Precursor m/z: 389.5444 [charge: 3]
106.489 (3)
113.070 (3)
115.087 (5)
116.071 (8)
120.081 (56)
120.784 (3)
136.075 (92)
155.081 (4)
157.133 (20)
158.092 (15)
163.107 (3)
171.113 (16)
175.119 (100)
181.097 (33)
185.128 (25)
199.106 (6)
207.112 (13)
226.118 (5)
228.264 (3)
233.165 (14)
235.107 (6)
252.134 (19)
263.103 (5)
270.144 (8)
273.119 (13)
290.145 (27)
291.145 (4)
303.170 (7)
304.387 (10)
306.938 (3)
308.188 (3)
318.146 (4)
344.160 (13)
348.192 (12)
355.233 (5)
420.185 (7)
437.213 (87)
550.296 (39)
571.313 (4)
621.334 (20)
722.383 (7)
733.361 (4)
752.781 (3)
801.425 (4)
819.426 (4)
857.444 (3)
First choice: IAYPTALFDR
Probability correct: 0.99
Modified residues: none
Molecular formula: C55H83N13O15
Mass error: -1.5 ppm
Explained intensity: 84%
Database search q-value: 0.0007
Measured neutral mass: 1165.611 Da
Order not shown by the fragments: I1-A2
Ion assignments: F immonium 120.081 | Y immonium 136.075 | a2 157.133 | y1-NH3 158.092 | int PT-CO 171.113 | y1 175.119 | int PT-H2O 181.097 | b2 185.128 | int PT 199.106 | int AY-CO 207.112 | int AY 235.107 | int PTA-H2O 252.134 | int FD 263.103 | int PTA 270.144 | y2-NH3 273.119 | y2 290.145 | b3 348.192 | y3-NH3 420.185 | y3 437.213 | y4 550.296 | y5 621.334 | y6 722.383 | y7-H2O 801.425

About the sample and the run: Source species: Prorocentrum donghaiense. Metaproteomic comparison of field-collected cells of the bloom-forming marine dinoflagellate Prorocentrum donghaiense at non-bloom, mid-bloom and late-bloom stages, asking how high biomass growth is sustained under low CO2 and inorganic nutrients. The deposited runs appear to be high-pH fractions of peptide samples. Experimental condition: material: cells (field phytoplankton); setting: coastal sea, dinoflagellate bloom area; extract: tryptic peptides, high-pH reversed-phase fraction. Protein digestion was performed with trypsin. The measurements used Q Exactive HF as the mass spectrometer and HCD for fragmentation.